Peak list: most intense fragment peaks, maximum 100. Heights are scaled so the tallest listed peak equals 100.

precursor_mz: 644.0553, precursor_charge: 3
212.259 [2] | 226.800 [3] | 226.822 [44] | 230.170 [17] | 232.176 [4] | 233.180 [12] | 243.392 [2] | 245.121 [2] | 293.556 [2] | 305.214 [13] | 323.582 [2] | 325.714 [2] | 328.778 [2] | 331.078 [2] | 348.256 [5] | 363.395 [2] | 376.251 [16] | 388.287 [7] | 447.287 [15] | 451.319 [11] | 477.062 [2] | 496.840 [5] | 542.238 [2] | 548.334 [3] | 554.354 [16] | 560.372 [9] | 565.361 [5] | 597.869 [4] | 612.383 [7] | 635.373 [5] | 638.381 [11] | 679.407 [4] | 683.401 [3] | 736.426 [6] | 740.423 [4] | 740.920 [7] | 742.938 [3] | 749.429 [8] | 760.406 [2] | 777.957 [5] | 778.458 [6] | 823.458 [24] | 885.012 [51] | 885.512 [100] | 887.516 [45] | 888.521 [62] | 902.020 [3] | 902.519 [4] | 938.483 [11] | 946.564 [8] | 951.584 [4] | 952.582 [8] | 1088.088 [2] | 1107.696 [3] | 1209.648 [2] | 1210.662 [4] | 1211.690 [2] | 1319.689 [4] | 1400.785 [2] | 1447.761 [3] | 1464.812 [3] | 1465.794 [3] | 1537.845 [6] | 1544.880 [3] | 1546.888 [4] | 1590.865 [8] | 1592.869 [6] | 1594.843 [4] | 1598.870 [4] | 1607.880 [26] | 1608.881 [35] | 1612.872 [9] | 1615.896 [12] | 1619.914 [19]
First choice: (+304.21)-AALK(+304.21)DSGNNK(+304.21)
Confidence in the match: confident
Formula: C65[13C]21H147N17[15N]6O25
Precursor mass error: -1.3 ppm
Protein match: Adventurous gliding motility protein T (aglT, Q6MPL6)
Protein positions: 220-229
Taxon: Bdellovibrio bacteriovorus
Matched peaks:
305.214  cleaved tag
348.256  a1+
376.251  b1+
447.287  b2+
451.319  y1+
496.840  b4++
548.334  y2-NH3+
554.354  b5++
560.372  b3+
565.361  y2+
597.869  b6++
638.381  precursor-NH3+++
679.407  y3+
683.401  b8++
736.426  y4+
740.423  b9++
777.957  y9++
778.458  y9++ isotope
823.458  y5+
938.483  y6+
1107.696  b5+

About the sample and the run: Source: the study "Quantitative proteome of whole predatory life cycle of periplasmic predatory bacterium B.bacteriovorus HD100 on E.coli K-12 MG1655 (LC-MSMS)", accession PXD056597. The sample is from Bdellovibrio bacteriovorus HD100. Protease for the digest: trypsin. These spectra were measured on Orbitrap Fusion Lumos.